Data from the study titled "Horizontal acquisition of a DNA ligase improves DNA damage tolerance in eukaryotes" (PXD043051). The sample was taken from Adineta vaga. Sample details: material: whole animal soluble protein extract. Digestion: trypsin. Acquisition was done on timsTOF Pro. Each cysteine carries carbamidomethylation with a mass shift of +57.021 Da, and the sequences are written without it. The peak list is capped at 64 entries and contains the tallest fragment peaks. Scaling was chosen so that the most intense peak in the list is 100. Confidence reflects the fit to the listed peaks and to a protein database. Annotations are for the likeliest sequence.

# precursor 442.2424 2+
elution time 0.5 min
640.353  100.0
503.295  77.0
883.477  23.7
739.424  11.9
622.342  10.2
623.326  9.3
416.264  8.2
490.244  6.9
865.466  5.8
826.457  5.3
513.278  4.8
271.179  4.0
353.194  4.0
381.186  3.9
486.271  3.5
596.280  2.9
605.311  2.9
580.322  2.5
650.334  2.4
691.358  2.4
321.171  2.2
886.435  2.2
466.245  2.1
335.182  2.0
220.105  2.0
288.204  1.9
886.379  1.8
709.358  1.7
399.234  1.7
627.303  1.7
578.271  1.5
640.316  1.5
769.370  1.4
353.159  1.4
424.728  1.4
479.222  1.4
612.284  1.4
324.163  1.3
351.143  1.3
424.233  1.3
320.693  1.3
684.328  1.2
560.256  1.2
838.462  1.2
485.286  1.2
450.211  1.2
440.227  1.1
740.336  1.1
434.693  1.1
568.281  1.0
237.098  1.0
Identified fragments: 271.179 y2-NH3, 288.204 y2, 353.159 internal-HSQ, 353.194 a4, 381.186 b4, 399.234 y3-NH3, 416.264 y3, 450.211 b5-H2O, 466.245 internal-HSQI, 485.286 y4-H2O, 486.271 y4-NH3, 503.295 y4, 568.281 a6, 578.271 b6-H2O, 596.280 b6, 622.342 y5-H2O, 623.326 y5-NH3, 640.353 y5, 691.358 b7-H2O, 709.358 b7, 739.424 y6, 826.457 y7, 883.477 precursor
Top hit: GSVHSQIR
Match confidence: high
Modifications: none
Formula: C36H62N14O12
Precursor error: +3.5 ppm
Explained intensity: 83%
Backbone bonds with an ion: 7 of 7
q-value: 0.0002
Order taken from the database: none